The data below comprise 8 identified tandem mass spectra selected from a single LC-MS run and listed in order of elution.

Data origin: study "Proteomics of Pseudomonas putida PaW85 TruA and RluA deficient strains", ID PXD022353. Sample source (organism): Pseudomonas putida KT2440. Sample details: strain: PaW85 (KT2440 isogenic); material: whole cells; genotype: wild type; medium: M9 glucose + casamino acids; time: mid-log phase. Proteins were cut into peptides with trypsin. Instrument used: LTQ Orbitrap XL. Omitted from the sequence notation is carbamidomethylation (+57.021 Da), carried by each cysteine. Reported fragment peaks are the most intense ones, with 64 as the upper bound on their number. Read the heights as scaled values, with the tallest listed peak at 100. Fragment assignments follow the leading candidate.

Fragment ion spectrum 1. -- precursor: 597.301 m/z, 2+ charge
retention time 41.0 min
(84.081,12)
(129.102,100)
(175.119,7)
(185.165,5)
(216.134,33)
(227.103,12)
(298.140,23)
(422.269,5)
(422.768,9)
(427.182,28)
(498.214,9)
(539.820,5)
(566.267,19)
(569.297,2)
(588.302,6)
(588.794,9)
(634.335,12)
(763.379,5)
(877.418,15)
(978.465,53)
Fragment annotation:
- y1, 175.119
- y5, 634.335
- y6, 763.379
- y7, 877.418
- y8, 978.465
- b2, 216.134
- prec-H2O++, 588.302
- prec-NH3++, 588.794
- immonium K-NH3, 84.081
Proposed peptides:
1) SKTNESLMQR (0.99)

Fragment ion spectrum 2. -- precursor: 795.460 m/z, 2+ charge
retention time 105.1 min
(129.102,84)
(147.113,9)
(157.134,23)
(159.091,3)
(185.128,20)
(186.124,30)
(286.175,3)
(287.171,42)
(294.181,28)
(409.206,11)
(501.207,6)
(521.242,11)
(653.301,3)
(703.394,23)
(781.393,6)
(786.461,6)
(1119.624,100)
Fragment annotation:
- y1, 147.113
- y5, 521.242
- y7, 781.393
- y10, 1119.624
- y13++, 703.394
- b2, 185.128
- b3, 286.175
- y1-H2O, 129.102
- a2, 157.134
- prec-H2O++, 786.461
- int(GK), 186.124
- int(TGK), 287.171
Proposed peptides:
1) AITGKPIKFIGMGEK (0.90)

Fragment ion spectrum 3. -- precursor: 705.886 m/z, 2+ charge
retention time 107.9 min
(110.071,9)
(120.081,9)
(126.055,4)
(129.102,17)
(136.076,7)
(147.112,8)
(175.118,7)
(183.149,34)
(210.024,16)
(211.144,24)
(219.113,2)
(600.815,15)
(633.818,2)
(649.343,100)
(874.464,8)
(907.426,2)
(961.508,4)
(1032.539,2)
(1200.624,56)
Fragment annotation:
- y1, 147.112
- y8, 874.464
- y9, 961.508
- y10, 1032.539
- y12, 1200.624
- y12++, 600.815
- y13++, 649.343
- b2, 211.144
- y1-H2O, 129.102
- a2, 183.149
Proposed peptides:
1) IPPAASPTMVEAVK (0.90)

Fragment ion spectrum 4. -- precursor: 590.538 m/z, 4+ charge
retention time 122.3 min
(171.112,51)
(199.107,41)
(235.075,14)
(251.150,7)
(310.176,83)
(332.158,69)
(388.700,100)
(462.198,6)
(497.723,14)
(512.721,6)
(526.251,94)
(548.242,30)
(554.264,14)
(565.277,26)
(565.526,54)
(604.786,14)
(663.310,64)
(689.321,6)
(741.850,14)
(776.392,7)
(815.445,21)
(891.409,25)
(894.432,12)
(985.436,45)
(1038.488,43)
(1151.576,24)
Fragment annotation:
- y2, 310.176
- y4, 526.251
- y5, 663.310
- y5++, 332.158
- y6, 776.392
- y6++, 388.700
- y8, 1038.488
- y9, 1151.576
- y15++, 894.432
- y20++++, 565.277
- b2, 199.107
- b10++, 512.721
- b11++, 548.242
- b12++, 604.786
- a2, 171.112
- int(IH), 251.150
- y20++++ iso1, 565.526
Proposed peptides:
1) TPSGTQNNSHAIIFDIHSEYK (0.99)

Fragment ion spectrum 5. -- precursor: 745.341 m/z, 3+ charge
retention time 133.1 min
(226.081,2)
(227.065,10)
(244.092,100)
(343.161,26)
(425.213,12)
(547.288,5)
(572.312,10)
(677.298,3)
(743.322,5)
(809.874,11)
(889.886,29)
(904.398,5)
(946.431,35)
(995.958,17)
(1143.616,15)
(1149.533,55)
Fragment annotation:
- y3, 425.213
- y5, 677.298
- y9, 1149.533
- y13++, 809.874
- y14++, 889.886
- y15++, 946.431
- y16++, 995.958
- b2, 244.092
- b3, 343.161
- b2-H2O, 226.081
- b2-NH3, 227.065
Proposed peptides:
1) DQVLCFQGHPEFVHDYSR (0.90)

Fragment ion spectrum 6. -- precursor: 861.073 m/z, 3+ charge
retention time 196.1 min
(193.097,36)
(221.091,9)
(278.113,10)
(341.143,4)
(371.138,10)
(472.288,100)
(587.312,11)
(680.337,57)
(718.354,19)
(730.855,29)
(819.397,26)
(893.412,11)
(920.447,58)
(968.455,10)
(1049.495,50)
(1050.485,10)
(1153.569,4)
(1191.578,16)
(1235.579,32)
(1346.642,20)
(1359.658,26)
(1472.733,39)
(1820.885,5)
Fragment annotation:
- y4, 472.288
- y5, 587.312
- y6, 718.354
- y7, 819.397
- y8, 920.447
- y9, 1049.495
- y10, 1235.579
- b8, 893.412
- b12, 1346.642
- int(PDQ), 341.143
Proposed peptides:
1) YKGLGEMNPDQLWETTMDPTVR (0.90)

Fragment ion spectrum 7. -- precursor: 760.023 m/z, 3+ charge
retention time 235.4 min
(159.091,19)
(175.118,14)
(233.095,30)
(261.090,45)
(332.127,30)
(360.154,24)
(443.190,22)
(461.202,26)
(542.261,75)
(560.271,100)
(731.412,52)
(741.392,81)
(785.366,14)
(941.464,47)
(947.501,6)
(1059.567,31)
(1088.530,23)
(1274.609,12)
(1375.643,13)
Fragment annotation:
- y1, 175.118
- y6, 785.366
- y8, 941.464
- y9, 1088.530
- y10, 1274.609
- b2, 261.090
- b3, 332.127
- a2, 233.095
- immonium W, 159.091
Proposed peptides:
1) MEAAGAQLMTWFGVACELHR (0.90)

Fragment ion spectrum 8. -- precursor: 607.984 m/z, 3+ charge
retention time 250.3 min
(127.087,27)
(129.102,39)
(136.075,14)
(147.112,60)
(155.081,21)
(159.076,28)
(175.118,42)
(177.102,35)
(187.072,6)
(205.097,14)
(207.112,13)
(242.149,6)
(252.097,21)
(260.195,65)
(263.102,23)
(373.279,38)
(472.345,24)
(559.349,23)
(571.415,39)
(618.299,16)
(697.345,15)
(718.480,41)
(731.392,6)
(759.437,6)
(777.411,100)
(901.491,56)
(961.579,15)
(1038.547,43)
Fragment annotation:
- y1, 175.118
- y5, 618.299
- y6, 731.392
- y8, 901.491
- y9, 1038.547
- y14++, 777.411
- b2, 155.081
- b3-NH3, 252.097
- a2, 127.087
Proposed peptides:
1) GPNPGTFLHGLLEWAGR (0.90)